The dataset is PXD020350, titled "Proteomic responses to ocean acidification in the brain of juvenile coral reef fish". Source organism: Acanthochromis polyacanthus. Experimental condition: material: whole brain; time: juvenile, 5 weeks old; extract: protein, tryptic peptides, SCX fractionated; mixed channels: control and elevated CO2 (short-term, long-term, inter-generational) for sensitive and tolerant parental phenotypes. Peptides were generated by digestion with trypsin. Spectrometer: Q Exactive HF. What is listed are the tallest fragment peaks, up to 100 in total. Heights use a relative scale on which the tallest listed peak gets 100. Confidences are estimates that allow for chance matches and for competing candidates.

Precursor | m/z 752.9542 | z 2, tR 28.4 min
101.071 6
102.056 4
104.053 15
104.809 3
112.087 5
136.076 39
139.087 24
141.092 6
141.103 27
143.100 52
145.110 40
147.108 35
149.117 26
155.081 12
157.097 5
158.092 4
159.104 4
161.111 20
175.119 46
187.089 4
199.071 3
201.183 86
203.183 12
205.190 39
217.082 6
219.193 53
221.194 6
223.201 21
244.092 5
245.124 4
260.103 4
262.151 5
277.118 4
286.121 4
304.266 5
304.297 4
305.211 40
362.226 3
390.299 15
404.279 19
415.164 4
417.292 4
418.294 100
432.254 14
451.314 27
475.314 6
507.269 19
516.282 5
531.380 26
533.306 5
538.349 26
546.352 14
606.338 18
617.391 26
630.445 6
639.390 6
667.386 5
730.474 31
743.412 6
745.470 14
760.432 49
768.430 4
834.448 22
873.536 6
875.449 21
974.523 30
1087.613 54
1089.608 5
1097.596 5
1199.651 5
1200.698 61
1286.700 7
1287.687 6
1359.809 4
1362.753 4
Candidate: [iTRAQ8plex]-ILVDQVTGISR (confidence 99%)
Modified residues: an iTRAQ 8-plex tag on the N-terminus | Molecular formula: C59[13C]7H117N18[15N]O20 | Monoisotopic mass: 1503.8927 Da | Cleavages seen: 9 of 10 | From protein: ELAV-like protein (A0A3Q1G8V6) | Residues: 154-164 | Protein's organism: Acanthochromis polyacanthus | Residues whose order the peaks leave open: G8-I9
Fragment assignments:
* 175.119 = y1
* 262.151 = y2
* 432.254 = y4
* 533.306 = y5
* 760.432 = y7
* 875.449 = y8
* 974.523 = y9
* 1087.613 = y10
* 418.294 = b1
* 531.380 = b2
* 630.445 = b3
* 745.470 = b4
* 873.536 = b5
* 158.092 = y1-NH3
* 245.124 = y2-NH3
* 516.282 = y5-NH3
* 743.412 = y7-NH3
* 390.299 = a1
* 101.071 = Imm-Q
* 112.087 = Imm-R-NH3
* 305.211 = tag ion